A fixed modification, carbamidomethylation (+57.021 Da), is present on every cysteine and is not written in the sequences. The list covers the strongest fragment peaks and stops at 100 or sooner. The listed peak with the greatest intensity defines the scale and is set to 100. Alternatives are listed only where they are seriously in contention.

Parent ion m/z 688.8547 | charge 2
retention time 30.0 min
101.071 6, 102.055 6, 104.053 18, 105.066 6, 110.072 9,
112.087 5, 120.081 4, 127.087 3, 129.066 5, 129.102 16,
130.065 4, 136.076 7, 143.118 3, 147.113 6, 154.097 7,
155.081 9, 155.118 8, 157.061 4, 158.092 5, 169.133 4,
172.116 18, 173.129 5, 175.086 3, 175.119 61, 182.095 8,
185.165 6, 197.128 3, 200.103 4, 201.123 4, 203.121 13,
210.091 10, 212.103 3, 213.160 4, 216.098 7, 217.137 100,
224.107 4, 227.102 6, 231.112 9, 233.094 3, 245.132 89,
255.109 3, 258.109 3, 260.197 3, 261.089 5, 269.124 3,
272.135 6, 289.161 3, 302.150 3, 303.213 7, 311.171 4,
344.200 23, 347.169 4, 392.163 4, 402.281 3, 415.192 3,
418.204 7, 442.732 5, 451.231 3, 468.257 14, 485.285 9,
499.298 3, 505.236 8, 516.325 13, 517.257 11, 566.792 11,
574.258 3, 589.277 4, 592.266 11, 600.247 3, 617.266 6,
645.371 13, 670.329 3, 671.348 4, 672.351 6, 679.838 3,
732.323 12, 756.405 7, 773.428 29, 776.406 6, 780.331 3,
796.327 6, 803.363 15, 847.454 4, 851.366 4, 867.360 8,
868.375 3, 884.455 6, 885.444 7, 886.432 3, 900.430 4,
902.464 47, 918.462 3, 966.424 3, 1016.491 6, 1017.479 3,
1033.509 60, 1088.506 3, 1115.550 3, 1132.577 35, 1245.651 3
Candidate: MLVMEQENVKR
How sure: confident, 99%
Next best: none in contention
Mods: none | Theoretical neutral mass: 1375.6952 Da | Matched intensity: 61% | Cleavages seen: 10 of 10 | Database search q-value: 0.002 | Observed mass: 1375.695 Da | Specificity: one end was not made by the enzyme | Order not shown by the fragments: none
Fragment assignments: 101.071: immonium Q | 102.055: immonium E | 104.053: immonium M | 112.087: immonium R-17 | 158.092: y1-17 | 175.119: y1 | 185.165: int. LV-28 | 213.160: int. LV | 217.137: a2 | 233.094: int. ME-28 | 245.132: b2 | 258.109: int. EQ | 261.089: int. ME | 303.213: y2 | 344.200: b3 | 402.281: y3 | 442.732: y7-18^2+ | 499.298: y4-17 | 516.325: y4 | 517.257: y8^2+ | 566.792: y9^2+ | 645.371: y5 | 756.405: y6-17 | 773.428: y6 | 884.455: y7-18 | 885.444: y7-17 | 902.464: y7 | 1016.491: y8-17 | 1033.509: y8 | 1115.550: y9-17 | 1132.577: y9 | 1245.651: y10

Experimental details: The analysed material came from Arabidopsis thaliana. Digest: trypsin. The instrument in this experiment was Q Exactive HF-X; ions were fragmented by HCD.